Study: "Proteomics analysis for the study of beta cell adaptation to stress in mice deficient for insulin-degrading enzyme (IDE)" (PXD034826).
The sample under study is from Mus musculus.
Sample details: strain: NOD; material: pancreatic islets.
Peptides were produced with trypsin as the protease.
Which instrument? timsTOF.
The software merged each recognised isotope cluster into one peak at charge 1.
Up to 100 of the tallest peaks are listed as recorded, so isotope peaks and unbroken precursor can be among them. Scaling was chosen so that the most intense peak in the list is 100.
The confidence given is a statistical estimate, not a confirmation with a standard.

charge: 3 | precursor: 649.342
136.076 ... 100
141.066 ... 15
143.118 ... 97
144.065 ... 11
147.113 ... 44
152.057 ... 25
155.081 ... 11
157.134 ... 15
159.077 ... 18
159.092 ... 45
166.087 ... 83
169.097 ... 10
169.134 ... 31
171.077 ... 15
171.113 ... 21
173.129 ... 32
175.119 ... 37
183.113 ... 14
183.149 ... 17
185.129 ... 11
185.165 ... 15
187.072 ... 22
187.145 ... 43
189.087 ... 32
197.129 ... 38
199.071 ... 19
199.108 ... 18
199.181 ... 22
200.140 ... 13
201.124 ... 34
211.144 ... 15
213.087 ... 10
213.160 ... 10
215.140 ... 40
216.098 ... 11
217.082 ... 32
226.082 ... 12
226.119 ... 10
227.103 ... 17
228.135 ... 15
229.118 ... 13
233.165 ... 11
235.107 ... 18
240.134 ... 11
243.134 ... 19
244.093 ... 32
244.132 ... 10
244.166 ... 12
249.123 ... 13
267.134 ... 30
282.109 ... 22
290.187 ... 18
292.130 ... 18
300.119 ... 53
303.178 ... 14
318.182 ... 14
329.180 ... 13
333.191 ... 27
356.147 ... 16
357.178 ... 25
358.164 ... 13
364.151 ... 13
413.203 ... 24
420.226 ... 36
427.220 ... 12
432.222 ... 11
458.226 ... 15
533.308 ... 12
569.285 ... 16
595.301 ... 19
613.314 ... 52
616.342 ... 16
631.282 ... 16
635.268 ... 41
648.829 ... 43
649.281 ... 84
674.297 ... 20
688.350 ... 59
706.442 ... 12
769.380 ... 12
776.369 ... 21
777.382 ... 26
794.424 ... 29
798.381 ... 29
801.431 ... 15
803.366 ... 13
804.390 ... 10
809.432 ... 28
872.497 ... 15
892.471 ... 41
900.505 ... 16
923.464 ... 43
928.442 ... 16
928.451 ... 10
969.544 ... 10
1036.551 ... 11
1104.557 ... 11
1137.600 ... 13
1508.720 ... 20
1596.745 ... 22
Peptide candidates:
  (+57.02)-LFHGTPVTIENFLSWK - probable, 85%
PTMs: carbamidomethylation on the N-terminus; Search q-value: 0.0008; Protein match: RWD domain-containing protein 1 (Rwdd1, Q9CQK7); Location: 140-155; Organism: Mus musculus; Neutral mass: 1945.004 Da; Order not shown by the fragments: H3-T5, P6-V7, N11-F12
Assigned peaks: 147.113: y1; 333.191: y2; 420.226: y3; 533.308: y4; 794.424: y6; 923.464: y7; 1036.551: y8; 1137.600: y9; 171.113: b1; 318.182: b2; 613.314: b5; 809.432: b7; 595.301: b5-H2O; 892.471: b8-H2O; 143.118: a1; 290.187: a2; 357.178: int. IEN; 458.226: int. TIEN; 159.092: W immonium